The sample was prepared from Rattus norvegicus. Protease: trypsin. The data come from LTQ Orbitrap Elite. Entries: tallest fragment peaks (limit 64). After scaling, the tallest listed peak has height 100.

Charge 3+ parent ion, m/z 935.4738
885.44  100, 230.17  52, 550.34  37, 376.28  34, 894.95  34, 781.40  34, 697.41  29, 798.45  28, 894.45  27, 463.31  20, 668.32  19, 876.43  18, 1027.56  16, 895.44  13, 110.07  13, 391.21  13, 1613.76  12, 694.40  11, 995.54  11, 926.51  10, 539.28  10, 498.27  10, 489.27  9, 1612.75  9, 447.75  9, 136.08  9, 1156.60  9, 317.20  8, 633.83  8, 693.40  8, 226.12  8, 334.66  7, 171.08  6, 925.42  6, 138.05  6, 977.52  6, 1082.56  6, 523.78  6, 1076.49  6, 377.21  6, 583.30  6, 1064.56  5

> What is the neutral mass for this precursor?
Neutral mass = 3 × (m/z − 1.00728) = 2803.400 Da.

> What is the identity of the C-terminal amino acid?
K, lysine.

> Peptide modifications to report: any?
Yes. On the peptide: a TMT 6/10/11-plex tag on the N-terminus and a TMT 6/10/11-plex tag on K21.

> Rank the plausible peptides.
- [TMT6plex]-HGDEIITSTTSNYETQTFSSK[TMT6plex], probability 99%

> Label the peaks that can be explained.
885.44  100 ?, 230.17  52 cleaved tag, 550.34  37 y3, 376.28  34 y1, 894.95  34 ?, 781.40  34 b5, 697.41  29 y4, 798.45  28 y5, 894.45  27 ?, 463.31  20 y2, 668.32  19 b4, 876.43  18 ?, 1027.56  16 y7, 895.44  13 ?, 110.07  13 imm. H, 391.21  13 b5^2, 1613.76  12 ?, 694.40  11 ?, 995.54  11 b7, 926.51  10 y6, 539.28  10 b3, 498.27  10 b7^2, 489.27  9 b7-H2O^2, 1612.75  9 ?, 447.75  9 b6^2, 136.08  9 imm. Y, 1156.60  9 y8, 317.20  8 ?, 633.83  8 b10-H2O^2, 693.40  8 ?, 226.12  8 ?, 334.66  7 b4^2, 171.08  6 ?, 925.42  6 ?, 138.05  6 ?, 977.52  6 b7-H2O, 1082.56  6 b8, 523.78  6 ?, 1076.49  6 ?, 377.21  6 ?, 583.30  6 b9-H2O^2, 1064.56  5 b8-H2O

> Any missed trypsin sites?
None present.

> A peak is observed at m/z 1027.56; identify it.
Peak m/z 1027.56 -> y7: the last 7 residues (TQTFSSK), charge 1+.